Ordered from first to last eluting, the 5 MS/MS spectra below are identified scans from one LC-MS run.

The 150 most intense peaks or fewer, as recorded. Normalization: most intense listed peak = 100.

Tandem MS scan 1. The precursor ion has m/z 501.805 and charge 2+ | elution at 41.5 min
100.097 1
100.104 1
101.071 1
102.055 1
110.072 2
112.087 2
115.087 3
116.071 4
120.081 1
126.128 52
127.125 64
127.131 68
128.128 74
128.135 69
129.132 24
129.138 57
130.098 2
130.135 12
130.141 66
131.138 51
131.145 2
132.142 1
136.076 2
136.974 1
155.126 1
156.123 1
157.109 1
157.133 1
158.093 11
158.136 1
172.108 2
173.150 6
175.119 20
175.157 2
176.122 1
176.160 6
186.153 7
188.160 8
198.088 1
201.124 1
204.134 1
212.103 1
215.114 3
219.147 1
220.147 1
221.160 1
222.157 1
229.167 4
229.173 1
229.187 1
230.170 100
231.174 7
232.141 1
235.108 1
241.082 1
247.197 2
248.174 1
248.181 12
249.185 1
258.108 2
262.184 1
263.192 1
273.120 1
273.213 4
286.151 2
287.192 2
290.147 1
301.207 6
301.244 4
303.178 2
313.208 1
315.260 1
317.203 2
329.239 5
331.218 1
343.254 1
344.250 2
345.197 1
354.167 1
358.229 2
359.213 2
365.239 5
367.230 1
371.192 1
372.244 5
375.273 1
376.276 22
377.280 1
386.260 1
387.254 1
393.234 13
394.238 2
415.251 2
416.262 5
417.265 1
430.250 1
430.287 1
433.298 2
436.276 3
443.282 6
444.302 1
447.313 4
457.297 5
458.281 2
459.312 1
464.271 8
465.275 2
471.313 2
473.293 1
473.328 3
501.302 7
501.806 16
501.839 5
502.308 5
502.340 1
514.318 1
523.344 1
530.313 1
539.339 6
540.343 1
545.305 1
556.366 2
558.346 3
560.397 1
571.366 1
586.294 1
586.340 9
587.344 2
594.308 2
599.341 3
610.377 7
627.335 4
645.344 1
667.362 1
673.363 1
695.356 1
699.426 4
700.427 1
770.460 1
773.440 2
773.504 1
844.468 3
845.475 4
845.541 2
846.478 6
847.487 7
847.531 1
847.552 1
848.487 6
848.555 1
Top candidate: [+229.1629]-VQELAGR as its M+1 isotope [90%]; [+229.1629]-AVADLQR as its M+1 isotope [5%]
More than one sequence is compatible with the scan.
Residues whose order the peaks leave open: none
Assigned peaks for the first candidate: [(101.071, "imm(Q)"), (102.055, "imm(E)"), (112.087, "imm(R-17)"), (126.128, "tag reporter"), (127.125, "tag reporter"), (127.131, "tag reporter"), (128.128, "tag reporter"), (128.135, "tag reporter"), (129.132, "tag reporter"), (129.138, "tag reporter"), (130.135, "tag reporter"), (130.141, "tag reporter"), (131.138, "tag reporter"), (131.145, "tag reporter"), (132.142, "tag reporter isotope"), (157.109, "y1-18"), (158.093, "y1-17"), (175.119, "y1"), (176.122, "y1 isotope"), (215.114, "y2-17"), (230.170, "cleaved tag"), (231.174, "cleaved tag isotope"), (232.141, "y2"), (286.151, "y3-17"), (301.244, "a1"), (303.178, "y3"), (329.239, "b1"), (416.262, "y4"), (417.265, "y4 isotope"), (457.297, "b2"), (501.302, "precursor^2+"), (501.806, "precursor^2+ isotope"), (502.308, "precursor^2+ 2nd isotope"), (545.305, "y5"), (558.346, "a3"), (586.340, "b3"), (587.344, "b3 isotope"), (673.363, "y6"), (699.426, "b4"), (700.427, "b4 isotope"), (770.460, "b5")]

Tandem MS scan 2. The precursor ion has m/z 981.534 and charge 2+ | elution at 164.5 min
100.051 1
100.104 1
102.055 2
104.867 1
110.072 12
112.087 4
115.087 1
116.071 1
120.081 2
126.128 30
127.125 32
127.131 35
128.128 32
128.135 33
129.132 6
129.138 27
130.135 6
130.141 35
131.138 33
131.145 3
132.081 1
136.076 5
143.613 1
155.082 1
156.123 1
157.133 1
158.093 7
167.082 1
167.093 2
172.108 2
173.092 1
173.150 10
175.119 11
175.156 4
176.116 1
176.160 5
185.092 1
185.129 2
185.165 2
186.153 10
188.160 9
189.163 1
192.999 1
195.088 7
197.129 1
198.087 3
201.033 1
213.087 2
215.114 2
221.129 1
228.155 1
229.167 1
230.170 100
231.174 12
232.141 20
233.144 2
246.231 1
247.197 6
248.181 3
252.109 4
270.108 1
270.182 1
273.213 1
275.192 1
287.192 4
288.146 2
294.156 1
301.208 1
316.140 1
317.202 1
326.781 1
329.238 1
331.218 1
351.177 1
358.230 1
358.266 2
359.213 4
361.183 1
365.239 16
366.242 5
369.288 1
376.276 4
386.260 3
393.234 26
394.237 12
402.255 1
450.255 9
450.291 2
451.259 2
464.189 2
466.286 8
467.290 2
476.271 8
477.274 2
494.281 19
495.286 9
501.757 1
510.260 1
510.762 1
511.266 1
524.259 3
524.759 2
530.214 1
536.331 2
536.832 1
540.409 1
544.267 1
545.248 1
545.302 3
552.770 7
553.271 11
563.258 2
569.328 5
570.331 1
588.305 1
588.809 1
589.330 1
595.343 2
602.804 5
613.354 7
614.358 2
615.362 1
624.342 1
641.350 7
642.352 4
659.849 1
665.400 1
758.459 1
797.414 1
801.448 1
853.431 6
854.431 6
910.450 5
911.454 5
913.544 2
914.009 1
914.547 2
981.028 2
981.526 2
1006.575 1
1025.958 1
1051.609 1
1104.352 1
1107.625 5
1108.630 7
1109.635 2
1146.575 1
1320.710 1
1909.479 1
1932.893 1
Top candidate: [+229.1629]-YTFPDGHGVIVLAEGR as its M+2 isotope [99%]
Residues whose order the peaks leave open: P4-D5, V9-V11, L12-A13
Assigned peaks: [(102.055, "imm(E)"), (110.072, "imm(H)"), (112.087, "imm(R-17)"), (120.081, "imm(F)"), (126.128, "tag reporter"), (127.125, "tag reporter"), (127.131, "tag reporter"), (128.128, "tag reporter"), (128.135, "tag reporter"), (129.132, "tag reporter"), (129.138, "tag reporter"), (130.135, "tag reporter"), (130.141, "tag reporter"), (131.138, "tag reporter"), (131.145, "tag reporter"), (136.076, "imm(Y)"), (158.093, "y1-17"), (175.119, "y1"), (215.114, "y2-17"), (230.170, "cleaved tag"), (231.174, "cleaved tag isotope"), (232.141, "y2"), (233.144, "y2 isotope"), (252.109, "int. GHG"), (270.108, "int. PDG"), (270.182, "int. GVI"), (294.156, "int. HGV"), (351.177, "int. GHGV"), (361.183, "y3"), (365.239, "a1"), (366.242, "a1 isotope"), (393.234, "b1"), (394.237, "b1 isotope"), (464.189, "int. PDGHG"), (466.286, "a2"), (467.290, "a2 isotope"), (476.271, "b2-18"), (477.274, "b2-18 isotope"), (494.281, "b2"), (495.286, "b2 isotope"), (545.302, "y5"), (552.770, "b8^2+"), (553.271, "b8^2+ isotope"), (563.258, "int. PDGHGV"), (613.354, "a3"), (614.358, "a3 isotope"), (615.362, "a3 2nd isotope"), (641.350, "b3"), (642.352, "b3 isotope"), (853.431, "b5"), (854.431, "b5 isotope"), (910.450, "b6"), (911.454, "b6 isotope"), (913.544, "y9"), (914.547, "y9 isotope"), (1107.625, "y11"), (1108.630, "y11 isotope"), (1109.635, "y11 2nd isotope")]

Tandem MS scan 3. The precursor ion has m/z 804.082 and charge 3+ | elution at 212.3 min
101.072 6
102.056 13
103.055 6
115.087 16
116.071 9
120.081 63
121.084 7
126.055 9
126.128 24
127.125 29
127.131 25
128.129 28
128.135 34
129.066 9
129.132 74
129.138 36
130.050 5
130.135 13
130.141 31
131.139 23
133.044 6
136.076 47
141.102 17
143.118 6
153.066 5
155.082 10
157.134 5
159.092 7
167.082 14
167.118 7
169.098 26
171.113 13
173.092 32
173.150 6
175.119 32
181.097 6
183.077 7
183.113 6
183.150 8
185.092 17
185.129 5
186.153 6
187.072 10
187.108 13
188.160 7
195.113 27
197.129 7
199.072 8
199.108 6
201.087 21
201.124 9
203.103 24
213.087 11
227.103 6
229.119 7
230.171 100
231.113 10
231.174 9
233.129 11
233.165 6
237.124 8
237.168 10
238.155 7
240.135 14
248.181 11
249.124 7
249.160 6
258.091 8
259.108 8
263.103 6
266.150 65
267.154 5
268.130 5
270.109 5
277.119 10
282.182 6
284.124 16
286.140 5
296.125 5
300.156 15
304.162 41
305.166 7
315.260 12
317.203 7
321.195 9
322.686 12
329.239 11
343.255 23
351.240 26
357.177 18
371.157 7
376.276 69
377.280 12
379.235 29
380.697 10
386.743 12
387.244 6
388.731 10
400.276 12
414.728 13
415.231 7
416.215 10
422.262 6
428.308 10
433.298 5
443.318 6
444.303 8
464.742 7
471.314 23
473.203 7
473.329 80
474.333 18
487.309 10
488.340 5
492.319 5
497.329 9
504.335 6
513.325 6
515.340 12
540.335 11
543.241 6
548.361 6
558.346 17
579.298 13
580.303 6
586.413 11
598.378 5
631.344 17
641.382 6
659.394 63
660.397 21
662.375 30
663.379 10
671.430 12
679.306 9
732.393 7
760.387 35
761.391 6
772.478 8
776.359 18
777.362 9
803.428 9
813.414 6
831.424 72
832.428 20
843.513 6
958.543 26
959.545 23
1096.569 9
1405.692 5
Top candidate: [+229.1629]-ITSQIADVAEFDIPPYDER as its M+2 isotope [99%]
Residues whose order the peaks leave open: S3-Q4, V8-I13, P15-D17
Assigned peaks: [(101.072, "imm(Q)"), (102.056, "imm(E)"), (120.081, "imm(F)"), (121.084, "imm(F) isotope"), (126.128, "tag reporter"), (127.125, "tag reporter"), (127.131, "tag reporter"), (128.129, "tag reporter"), (128.135, "tag reporter"), (129.132, "tag reporter"), (129.138, "tag reporter"), (130.135, "tag reporter"), (130.141, "tag reporter"), (131.139, "tag reporter"), (136.076, "imm(Y)"), (175.119, "y1"), (230.171, "cleaved tag"), (231.174, "cleaved tag isotope"), (286.140, "int. ADV"), (300.156, "int. IAD"), (304.162, "y2"), (305.166, "y2 isotope"), (315.260, "a1"), (343.255, "b1"), (357.177, "int. ADVA"), (444.303, "b2"), (473.203, "int. PPYD"), (513.325, "b3-18"), (641.382, "b4-18"), (659.394, "b4"), (660.397, "b4 isotope"), (679.306, "y5"), (772.478, "b5"), (776.359, "y6"), (777.362, "y6 isotope"), (843.513, "b6"), (958.543, "b7"), (959.545, "b7 isotope")]

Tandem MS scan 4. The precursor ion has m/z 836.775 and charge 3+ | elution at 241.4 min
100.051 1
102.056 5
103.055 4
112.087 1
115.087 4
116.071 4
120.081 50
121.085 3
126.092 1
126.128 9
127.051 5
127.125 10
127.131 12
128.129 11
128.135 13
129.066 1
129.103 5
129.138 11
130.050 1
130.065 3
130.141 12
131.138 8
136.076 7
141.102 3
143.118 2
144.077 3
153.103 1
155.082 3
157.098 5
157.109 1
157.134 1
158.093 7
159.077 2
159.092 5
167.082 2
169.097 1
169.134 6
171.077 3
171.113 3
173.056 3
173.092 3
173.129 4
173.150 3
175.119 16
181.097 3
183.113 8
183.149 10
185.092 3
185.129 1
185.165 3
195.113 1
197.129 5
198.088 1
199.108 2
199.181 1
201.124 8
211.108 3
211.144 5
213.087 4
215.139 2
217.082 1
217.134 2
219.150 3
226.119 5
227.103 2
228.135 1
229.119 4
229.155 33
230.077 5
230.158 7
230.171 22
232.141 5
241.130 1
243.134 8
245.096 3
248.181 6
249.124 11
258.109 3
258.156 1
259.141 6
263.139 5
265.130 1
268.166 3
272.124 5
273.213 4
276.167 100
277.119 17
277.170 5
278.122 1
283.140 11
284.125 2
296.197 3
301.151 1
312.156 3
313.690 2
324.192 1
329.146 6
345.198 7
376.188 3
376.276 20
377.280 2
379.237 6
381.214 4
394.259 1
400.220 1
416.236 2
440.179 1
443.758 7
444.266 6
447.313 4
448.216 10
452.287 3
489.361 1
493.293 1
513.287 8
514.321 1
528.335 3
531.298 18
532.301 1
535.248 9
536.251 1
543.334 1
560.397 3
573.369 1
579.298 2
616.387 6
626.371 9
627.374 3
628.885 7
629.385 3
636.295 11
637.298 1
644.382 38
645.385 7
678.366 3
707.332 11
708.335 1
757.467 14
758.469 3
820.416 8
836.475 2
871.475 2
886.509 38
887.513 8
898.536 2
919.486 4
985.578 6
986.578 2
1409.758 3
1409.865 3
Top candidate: [+229.1629]-DVSILEVGDGVFEVLATSGDTR [99%]
Termini: one end was not made by the enzyme
Residues whose order the peaks leave open: G8-E13, G19-D20
Assigned peaks: [(102.056, "imm(E)"), (112.087, "imm(R-17)"), (120.081, "imm(F)"), (121.085, "imm(F) isotope"), (126.128, "tag reporter"), (127.125, "tag reporter"), (127.131, "tag reporter"), (128.129, "tag reporter"), (128.135, "tag reporter"), (129.103, "int. VG-28"), (129.138, "tag reporter"), (130.141, "tag reporter"), (131.138, "tag reporter"), (155.082, "int. AT-18"), (157.098, "int. VG"), (157.109, "y1-18"), (157.134, "int. LA-28"), (158.093, "y1-17"), (173.056, "int. GD"), (173.092, "int. AT"), (173.129, "int. SI-28"), (175.119, "y1"), (183.113, "int. SI-18"), (185.129, "int. LA"), (201.124, "int. SI"), (211.108, "int. EV-18"), (215.139, "int. LE-28"), (217.082, "int. DT"), (229.119, "int. EV"), (230.077, "int. GDG"), (230.171, "cleaved tag"), (243.134, "int. LE"), (249.124, "int. FE-28"), (258.156, "y2-18"), (259.141, "y2-17"), (272.124, "int. VGD"), (276.167, "y2"), (277.119, "int. FE"), (277.170, "y2 isotope"), (278.122, "int. FE isotope"), (329.146, "int. VGDG"), (345.198, "b1"), (376.188, "int. VFE"), (444.266, "b2"), (448.216, "y4"), (513.287, "b3-18"), (531.298, "b3"), (532.301, "b3 isotope"), (535.248, "y5"), (536.251, "y5 isotope"), (616.387, "a4"), (626.371, "b4-18"), (627.374, "b4-18 isotope"), (636.295, "y6"), (637.298, "y6 isotope"), (644.382, "b4"), (645.385, "b4 isotope"), (707.332, "y7"), (708.335, "y7 isotope"), (757.467, "b5"), (758.469, "b5 isotope"), (820.416, "y8"), (886.509, "b6"), (887.513, "b6 isotope"), (919.486, "y9"), (985.578, "b7"), (986.578, "b7 isotope")]

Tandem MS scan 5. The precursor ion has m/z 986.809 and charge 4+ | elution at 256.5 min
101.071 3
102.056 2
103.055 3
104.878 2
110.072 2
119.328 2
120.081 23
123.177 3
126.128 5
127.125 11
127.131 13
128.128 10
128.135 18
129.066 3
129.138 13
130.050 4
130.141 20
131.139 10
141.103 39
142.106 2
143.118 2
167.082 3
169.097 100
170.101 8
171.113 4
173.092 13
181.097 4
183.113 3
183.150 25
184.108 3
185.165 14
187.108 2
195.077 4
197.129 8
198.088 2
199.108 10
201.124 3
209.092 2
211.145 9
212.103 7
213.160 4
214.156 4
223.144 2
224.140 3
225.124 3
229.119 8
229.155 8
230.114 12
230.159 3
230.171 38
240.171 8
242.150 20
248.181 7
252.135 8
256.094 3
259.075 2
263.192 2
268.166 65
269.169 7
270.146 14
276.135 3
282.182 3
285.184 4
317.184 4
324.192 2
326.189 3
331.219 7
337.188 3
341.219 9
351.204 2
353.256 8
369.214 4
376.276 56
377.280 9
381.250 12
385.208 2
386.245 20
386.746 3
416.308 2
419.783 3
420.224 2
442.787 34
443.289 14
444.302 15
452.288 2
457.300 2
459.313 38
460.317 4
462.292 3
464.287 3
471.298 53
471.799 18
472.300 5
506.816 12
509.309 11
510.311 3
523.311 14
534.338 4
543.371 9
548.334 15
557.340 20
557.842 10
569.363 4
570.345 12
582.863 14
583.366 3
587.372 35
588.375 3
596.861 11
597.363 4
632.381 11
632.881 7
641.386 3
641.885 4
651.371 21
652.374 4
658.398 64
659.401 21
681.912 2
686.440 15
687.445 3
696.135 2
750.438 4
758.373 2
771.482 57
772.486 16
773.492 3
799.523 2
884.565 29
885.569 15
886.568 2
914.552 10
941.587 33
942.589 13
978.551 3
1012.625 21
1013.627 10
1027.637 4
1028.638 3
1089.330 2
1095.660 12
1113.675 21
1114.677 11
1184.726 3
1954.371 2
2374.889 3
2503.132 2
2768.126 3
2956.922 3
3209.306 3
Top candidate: [+229.1629]-TIVDLLGATPAVLQLPIGSESDFQGVIDLVQM[+15.9949]K[+229.1629] as its M+2 isotope [90%]
Residues whose order the peaks leave open: P10-I27, D28-L29
Assigned peaks: [(101.071, "imm(Q)"), (102.056, "imm(E)"), (120.081, "imm(F)"), (126.128, "tag reporter"), (127.125, "tag reporter"), (127.131, "tag reporter"), (128.128, "tag reporter"), (128.135, "tag reporter"), (129.138, "tag reporter"), (130.141, "tag reporter"), (131.139, "tag reporter"), (212.103, "int. GAT-18"), (230.114, "int. GAT"), (230.171, "cleaved tag"), (242.150, "int. LGA"), (252.135, "int. ATP-18"), (268.166, "int. PAV"), (269.169, "int. PAV isotope"), (270.146, "int. ATP"), (326.189, "y3^2+"), (331.219, "b1"), (341.219, "int. VLQ"), (369.214, "int. TPAV"), (376.276, "y1"), (377.280, "y1 isotope"), (381.250, "int. PAVL"), (385.208, "int. GVID"), (416.308, "a2"), (444.302, "b2"), (452.288, "int. LQLP"), (459.313, "y2-64"), (460.317, "y2-64 isotope"), (509.309, "int. PAVLQ"), (510.311, "int. PAVLQ isotope"), (523.311, "y2"), (543.371, "b3"), (587.372, "y3-64"), (588.375, "y3-64 isotope"), (651.371, "y3"), (652.374, "y3 isotope"), (658.398, "b4"), (659.401, "b4 isotope"), (686.440, "y4-64"), (687.445, "y4-64 isotope"), (750.438, "y4"), (771.482, "b5"), (772.486, "b5 isotope"), (773.492, "b5 2nd isotope"), (799.523, "y5-64"), (884.565, "b6"), (885.569, "b6 isotope"), (886.568, "b6 2nd isotope"), (914.552, "y6-64"), (941.587, "b7"), (942.589, "b7 isotope"), (978.551, "y6"), (1012.625, "b8"), (1013.627, "b8 isotope"), (1027.637, "y7-64"), (1028.638, "y7-64 isotope"), (1095.660, "b9-18"), (1113.675, "b9"), (1114.677, "b9 isotope")]

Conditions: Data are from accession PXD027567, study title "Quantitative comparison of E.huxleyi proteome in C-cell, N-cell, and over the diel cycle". This one is from Emiliania huxleyi. Quantitative TMT proteomics of whole-cell Emiliania huxleyi proteome over a 24 hour light/dark cycle, and comparing calcifying C-cells with non-calcifying N-cells. The design samples time points across the diel cycle. Proteins were proteolysed with trypsin. Recorded with HCD fragmentation (instrument: Q Exactive HF).